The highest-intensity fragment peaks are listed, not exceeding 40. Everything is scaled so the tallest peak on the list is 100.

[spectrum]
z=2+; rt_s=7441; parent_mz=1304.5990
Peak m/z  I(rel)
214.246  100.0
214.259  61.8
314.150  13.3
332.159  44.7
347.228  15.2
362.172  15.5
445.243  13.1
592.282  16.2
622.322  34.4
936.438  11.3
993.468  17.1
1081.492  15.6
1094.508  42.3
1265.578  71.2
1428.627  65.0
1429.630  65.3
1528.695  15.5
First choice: FTTIM[+15.9949]LDNEVYGNTGGQESGMSIK (prob. 90%)
Precursor error: +0.1 ppm; Cleavages seen: 8 of 23
Fragment ions: 1265.578 (y13); 1429.630 (y14+i); 1428.627 (y14); 332.159 (b3-H2O); 1094.508 (y11); 622.322 (y6); 993.468 (y10); 592.282 (b5-H2O); 1081.492 (b9); 362.172 (int TIM[+15.9949]); 347.228 (y3); 445.243 (b4-H2O); 936.438 (y9)

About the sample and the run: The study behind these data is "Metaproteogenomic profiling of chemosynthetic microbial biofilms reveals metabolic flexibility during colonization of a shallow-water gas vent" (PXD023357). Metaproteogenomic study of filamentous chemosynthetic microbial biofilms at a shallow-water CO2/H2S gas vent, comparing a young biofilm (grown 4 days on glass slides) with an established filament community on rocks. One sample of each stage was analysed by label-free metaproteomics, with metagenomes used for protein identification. Recorded for this sample: organism: microbial mat metagenome (Epsilon- and Gammaproteobacteria); material: filamentous microbial biofilm; setting: shallow-water marine gas vent, about 3 m depth; extract: total protein, Laemmli buffer and urea, in-gel trypsin digest; method: label-free nanoLC-MS/MS, C18, Q Exactive HF, data-dependent acquisition. Proteolytic enzyme: trypsin.